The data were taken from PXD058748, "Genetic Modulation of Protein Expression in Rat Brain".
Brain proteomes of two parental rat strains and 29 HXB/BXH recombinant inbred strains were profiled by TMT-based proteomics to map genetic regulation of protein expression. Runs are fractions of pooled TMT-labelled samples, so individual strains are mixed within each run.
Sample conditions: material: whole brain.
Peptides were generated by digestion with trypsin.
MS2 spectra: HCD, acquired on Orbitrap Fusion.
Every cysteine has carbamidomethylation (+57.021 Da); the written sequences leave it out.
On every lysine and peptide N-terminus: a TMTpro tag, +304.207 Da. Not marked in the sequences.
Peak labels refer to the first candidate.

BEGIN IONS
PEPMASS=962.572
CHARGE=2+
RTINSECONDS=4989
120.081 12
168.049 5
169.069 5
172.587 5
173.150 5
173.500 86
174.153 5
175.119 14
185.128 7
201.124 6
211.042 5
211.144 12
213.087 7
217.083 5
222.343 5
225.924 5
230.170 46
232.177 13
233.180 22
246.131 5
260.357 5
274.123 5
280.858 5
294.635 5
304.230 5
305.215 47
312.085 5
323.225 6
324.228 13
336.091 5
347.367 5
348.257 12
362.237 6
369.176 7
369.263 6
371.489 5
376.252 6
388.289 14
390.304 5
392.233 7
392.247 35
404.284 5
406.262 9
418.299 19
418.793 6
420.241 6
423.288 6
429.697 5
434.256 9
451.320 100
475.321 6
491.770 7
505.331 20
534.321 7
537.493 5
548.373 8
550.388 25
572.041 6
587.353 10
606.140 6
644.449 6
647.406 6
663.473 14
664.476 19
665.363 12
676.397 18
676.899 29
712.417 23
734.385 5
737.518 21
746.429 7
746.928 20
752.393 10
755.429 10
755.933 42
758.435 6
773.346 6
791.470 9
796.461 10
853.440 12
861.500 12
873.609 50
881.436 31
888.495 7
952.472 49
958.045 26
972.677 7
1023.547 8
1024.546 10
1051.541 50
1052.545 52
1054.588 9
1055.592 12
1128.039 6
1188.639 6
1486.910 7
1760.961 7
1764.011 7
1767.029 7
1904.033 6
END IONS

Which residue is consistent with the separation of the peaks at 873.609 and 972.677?
Difference 99.068, in line with valine (V) (residue mass 99.068).

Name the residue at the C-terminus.
The residue is lysine (K).

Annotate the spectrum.
y1 +K = 451.320; y2 +V = 550.388; y3 +L = 663.473; y5 +PL = 873.609; y6 +V = 972.677; b1 +S = 392.247; b2 +L = 505.331; b3 +C = 665.363; b4 +S = 752.393; b5 +E = 881.436; b6 +A = 952.472; b7 +V = 1051.541; y11-NH3++ = 758.435; b4-H2O = 734.385; a5 = 853.440; a7 = 1023.547; int(PLL) = 324.228; tag ion = 305.215; a7 M+1 = 1024.546; b7 M+1 = 1052.545

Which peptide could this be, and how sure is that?
SLCSEAVPLLVK (99%)

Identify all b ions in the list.
b1, b2, b3, b4, b5, b6 and b7.

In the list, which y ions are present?
y1, y2, y3, y5 and y6.

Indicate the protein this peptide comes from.
Ran-binding protein 6 (Ranbp6, D4A634), residues 950 to 961.

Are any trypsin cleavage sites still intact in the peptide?
None.